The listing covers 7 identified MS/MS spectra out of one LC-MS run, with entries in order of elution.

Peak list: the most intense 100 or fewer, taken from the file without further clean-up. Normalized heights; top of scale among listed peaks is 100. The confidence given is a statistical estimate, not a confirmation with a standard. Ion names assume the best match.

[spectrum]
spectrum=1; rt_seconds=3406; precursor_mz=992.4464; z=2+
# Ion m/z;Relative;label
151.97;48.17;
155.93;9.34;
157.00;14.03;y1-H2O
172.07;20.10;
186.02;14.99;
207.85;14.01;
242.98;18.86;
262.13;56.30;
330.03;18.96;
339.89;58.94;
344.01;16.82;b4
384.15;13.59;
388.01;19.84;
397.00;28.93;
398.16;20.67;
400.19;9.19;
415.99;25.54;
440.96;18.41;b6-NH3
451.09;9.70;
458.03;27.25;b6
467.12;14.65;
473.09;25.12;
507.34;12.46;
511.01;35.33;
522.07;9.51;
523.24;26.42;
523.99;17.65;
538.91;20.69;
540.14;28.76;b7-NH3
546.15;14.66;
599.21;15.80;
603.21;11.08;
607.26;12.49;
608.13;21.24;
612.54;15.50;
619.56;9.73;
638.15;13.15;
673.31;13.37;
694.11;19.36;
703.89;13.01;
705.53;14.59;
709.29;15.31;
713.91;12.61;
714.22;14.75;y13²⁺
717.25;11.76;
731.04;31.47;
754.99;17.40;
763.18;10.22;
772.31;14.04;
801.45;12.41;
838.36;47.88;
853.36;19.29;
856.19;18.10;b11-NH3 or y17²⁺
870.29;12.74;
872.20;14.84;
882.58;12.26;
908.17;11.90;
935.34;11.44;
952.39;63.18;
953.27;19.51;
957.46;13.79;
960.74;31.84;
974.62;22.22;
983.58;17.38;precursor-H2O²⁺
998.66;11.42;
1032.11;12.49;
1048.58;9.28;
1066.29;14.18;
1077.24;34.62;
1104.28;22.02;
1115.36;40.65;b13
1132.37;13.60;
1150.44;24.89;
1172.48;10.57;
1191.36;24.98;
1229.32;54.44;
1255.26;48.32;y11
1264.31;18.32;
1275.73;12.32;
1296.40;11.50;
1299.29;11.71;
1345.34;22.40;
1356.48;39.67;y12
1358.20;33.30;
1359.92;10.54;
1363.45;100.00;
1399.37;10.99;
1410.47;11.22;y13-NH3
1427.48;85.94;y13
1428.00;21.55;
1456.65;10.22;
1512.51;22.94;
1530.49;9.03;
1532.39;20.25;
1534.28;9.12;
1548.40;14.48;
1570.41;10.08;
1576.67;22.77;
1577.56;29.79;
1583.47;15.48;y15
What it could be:
* ASNAGGVATSGLEM[+15.9949]SQNAM[+15.9949]R	confident, 99%
Error: -0.2 ppm
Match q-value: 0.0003
Neutral mass: 1982.878 Da

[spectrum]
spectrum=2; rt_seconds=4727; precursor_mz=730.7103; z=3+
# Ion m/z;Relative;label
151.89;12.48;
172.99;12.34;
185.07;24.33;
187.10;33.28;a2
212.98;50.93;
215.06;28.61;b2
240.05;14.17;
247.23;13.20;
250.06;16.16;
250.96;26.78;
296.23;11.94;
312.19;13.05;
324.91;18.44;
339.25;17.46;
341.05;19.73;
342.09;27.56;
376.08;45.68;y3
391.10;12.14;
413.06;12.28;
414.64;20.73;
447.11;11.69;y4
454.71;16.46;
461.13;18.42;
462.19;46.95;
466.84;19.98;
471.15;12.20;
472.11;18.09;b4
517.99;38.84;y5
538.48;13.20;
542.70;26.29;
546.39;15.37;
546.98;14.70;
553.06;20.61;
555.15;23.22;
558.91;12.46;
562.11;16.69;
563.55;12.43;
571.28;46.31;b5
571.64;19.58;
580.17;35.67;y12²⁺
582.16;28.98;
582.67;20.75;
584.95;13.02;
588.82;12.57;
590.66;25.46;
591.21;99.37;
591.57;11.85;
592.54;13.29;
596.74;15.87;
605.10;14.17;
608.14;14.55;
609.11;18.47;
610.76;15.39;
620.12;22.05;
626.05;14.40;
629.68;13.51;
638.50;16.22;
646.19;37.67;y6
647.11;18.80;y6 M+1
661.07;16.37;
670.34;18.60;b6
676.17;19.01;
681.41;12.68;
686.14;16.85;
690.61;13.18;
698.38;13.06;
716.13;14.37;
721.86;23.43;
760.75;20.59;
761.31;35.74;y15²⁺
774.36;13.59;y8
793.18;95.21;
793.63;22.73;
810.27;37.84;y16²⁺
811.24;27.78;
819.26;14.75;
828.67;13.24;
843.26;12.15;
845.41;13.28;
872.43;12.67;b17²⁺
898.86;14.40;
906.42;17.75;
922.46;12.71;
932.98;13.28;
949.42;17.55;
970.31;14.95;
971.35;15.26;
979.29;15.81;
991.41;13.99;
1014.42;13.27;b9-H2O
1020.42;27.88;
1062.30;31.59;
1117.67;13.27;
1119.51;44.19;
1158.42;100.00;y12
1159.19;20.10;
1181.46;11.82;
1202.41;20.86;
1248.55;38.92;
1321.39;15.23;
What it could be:
* TLEQVVAKYPGTEGAQAASNR	confident, 99%
Error: +0.6 ppm
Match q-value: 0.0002
Neutral mass: 2189.109 Da

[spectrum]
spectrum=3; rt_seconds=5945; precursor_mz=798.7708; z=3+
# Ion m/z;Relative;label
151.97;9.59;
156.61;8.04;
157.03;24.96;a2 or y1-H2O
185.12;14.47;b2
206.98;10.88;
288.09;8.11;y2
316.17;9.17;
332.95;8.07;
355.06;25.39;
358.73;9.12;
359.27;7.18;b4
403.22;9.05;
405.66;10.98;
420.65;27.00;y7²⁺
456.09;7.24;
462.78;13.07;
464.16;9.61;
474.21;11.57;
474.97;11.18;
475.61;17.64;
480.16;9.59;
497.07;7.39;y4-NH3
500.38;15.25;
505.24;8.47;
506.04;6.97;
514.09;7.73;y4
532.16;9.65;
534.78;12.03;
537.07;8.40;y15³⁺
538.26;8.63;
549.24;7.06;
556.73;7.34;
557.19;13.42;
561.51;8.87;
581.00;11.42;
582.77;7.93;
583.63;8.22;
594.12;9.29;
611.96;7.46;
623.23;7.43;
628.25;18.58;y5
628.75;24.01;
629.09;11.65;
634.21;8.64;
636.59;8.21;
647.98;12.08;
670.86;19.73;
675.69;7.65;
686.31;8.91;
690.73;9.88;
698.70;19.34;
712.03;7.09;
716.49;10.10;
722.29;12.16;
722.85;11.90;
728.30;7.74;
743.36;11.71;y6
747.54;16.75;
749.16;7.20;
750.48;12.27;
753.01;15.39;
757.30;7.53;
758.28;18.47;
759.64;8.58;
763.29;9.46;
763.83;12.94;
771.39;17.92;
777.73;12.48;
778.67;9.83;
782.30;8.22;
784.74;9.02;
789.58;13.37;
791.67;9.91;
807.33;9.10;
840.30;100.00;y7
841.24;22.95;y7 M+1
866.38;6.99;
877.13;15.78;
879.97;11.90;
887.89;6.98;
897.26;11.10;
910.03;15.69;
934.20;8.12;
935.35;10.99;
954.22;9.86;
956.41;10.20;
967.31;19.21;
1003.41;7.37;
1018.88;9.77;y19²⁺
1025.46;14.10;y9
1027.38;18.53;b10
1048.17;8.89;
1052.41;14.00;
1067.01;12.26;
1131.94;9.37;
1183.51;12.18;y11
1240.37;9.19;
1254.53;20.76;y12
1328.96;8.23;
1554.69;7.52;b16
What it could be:
* AISSAKLDKLIAGTGQPDNPELR	confident, 99%
Error: -0.4 ppm
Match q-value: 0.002
Neutral mass: 2393.291 Da

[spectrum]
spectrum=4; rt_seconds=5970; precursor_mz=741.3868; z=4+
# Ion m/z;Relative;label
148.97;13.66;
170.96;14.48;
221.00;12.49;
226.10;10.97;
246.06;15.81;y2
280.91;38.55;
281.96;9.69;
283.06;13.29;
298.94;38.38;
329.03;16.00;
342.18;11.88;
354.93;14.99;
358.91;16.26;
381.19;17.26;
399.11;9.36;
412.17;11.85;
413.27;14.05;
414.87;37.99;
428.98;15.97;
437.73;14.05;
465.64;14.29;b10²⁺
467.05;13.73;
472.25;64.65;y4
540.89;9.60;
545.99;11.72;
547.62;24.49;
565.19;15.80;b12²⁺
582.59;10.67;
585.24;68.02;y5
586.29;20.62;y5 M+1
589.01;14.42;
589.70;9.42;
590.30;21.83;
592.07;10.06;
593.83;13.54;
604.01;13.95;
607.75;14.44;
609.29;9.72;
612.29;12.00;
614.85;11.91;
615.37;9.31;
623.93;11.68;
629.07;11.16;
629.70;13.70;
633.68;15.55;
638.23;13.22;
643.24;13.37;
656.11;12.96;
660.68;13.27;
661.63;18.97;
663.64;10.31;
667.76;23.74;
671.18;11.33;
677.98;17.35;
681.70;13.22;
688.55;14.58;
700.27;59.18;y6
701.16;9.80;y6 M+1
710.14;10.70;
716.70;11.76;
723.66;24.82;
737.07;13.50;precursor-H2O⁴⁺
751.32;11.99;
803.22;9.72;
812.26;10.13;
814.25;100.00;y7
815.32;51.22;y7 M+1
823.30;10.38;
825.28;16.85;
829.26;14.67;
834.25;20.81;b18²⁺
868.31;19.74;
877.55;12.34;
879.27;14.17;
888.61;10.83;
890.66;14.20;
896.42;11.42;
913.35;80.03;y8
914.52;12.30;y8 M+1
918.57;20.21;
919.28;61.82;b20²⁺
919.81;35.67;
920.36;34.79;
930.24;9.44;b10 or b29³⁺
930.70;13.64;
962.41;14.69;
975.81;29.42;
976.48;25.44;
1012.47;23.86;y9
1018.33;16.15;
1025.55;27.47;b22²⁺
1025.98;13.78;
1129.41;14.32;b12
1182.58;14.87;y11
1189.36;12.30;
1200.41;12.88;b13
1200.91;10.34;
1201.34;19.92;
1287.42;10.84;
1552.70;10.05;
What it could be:
* SGATPKDDSAAQAGKPNALGLVVNDLPEAR	confident, 99%
Error: +0.8 ppm
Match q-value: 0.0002
Neutral mass: 2961.518 Da

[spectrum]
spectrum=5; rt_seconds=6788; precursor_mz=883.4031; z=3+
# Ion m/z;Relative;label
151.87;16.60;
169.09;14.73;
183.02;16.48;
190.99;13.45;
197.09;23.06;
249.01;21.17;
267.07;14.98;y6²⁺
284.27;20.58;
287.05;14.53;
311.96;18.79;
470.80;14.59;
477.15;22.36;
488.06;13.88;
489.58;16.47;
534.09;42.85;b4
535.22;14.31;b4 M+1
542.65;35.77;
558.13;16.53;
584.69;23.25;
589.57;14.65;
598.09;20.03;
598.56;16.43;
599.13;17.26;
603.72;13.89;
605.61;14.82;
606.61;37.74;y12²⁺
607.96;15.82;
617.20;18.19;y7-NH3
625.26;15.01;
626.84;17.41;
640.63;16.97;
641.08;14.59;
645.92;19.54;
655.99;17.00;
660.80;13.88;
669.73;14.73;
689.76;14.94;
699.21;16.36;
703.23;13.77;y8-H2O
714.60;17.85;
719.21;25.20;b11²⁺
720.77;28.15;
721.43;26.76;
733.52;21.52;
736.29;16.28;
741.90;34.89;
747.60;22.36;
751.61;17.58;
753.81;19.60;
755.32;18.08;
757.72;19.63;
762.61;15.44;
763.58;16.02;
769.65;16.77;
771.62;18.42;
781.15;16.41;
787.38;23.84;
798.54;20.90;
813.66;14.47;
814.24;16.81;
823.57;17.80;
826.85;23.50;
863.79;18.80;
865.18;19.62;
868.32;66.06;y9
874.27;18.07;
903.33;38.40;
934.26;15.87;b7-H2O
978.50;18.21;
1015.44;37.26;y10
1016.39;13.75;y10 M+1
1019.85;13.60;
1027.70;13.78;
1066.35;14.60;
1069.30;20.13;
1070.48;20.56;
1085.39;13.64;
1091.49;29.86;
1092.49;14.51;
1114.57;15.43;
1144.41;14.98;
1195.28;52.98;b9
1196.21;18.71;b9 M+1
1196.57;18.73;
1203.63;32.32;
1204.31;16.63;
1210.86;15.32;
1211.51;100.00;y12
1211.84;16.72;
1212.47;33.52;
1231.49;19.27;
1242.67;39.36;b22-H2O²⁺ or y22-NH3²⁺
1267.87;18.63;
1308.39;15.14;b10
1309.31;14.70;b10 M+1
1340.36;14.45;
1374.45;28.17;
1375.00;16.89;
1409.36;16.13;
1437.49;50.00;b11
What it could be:
* M[+15.9949]QEERDFDQIEPVFFSTSNAGGK	probable, 90%
Error: +0.5 ppm
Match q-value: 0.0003
Neutral mass: 2647.187 Da

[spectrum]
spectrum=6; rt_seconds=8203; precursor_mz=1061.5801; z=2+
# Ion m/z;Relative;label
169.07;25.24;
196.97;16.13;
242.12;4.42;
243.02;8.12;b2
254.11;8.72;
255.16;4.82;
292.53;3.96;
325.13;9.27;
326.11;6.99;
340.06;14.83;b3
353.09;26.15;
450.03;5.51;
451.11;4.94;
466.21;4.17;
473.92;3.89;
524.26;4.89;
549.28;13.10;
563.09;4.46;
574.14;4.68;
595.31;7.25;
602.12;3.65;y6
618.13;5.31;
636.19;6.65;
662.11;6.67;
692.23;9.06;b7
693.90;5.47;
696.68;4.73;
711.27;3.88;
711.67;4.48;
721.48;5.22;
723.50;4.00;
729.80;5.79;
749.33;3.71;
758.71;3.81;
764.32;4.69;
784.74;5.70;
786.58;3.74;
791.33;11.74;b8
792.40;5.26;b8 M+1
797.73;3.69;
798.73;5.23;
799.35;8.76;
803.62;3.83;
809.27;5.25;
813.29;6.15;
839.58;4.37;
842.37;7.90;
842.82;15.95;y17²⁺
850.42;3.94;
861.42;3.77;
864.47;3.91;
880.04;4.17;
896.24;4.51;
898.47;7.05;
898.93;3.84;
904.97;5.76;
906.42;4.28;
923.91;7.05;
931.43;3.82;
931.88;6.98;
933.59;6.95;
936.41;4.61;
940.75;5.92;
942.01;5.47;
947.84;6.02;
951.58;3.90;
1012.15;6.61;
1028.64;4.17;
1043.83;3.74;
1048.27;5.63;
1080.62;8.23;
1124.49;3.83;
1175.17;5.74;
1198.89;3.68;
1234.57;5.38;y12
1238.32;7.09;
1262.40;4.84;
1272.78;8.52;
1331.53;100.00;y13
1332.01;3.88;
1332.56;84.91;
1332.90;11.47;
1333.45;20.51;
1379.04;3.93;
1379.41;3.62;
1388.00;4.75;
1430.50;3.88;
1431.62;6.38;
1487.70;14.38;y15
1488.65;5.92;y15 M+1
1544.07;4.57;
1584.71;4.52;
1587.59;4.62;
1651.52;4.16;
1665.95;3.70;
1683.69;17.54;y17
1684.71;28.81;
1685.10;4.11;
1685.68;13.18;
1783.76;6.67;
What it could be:
* LEPVPVGVPGELYLGGEGLAR	probable, 90%
Error: -0.6 ppm
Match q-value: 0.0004
Neutral mass: 2121.146 Da

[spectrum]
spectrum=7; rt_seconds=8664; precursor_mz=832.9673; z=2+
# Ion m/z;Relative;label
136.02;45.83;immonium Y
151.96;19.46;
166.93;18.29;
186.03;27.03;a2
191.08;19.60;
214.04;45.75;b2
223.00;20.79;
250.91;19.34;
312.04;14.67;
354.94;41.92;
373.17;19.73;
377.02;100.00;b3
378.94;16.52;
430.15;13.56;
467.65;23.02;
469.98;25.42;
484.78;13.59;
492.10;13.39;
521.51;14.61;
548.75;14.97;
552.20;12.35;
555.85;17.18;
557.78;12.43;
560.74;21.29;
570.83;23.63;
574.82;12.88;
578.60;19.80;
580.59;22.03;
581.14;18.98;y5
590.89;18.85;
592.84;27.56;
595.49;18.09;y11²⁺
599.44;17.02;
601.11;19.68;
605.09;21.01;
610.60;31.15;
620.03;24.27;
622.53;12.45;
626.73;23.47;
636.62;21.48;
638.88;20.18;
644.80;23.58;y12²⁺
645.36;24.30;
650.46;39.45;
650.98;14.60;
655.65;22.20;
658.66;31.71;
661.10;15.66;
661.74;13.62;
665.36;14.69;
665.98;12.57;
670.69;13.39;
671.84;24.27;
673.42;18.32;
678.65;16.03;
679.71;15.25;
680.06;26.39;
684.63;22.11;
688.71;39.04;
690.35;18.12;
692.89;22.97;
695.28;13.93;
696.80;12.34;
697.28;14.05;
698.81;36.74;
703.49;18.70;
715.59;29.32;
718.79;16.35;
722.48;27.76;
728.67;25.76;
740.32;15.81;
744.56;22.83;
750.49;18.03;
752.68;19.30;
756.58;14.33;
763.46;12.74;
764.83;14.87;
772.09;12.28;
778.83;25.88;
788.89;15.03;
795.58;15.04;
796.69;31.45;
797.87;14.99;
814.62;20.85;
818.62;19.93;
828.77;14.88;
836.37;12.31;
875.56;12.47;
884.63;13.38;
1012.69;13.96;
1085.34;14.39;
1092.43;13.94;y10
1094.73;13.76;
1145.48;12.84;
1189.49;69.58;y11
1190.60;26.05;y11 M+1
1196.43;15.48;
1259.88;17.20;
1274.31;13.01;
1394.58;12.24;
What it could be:
* NVYVPDVLAIGTLYK	probable, 90%
Error: +0.9 ppm
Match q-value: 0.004
Neutral mass: 1663.920 Da

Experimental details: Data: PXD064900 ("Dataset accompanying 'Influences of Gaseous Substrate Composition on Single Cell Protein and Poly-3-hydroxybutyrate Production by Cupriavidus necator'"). Sample origin: Cupriavidus necator H16. Conditions of this sample: strain: H16 (ATCC 17699); material: cell pellet; medium: defined minimal medium DSM 55 modified. Proteolysis: trypsin. Spectra from Orbitrap Fusion Lumos. The fragment scans are low resolution (about ±0.5 m/z).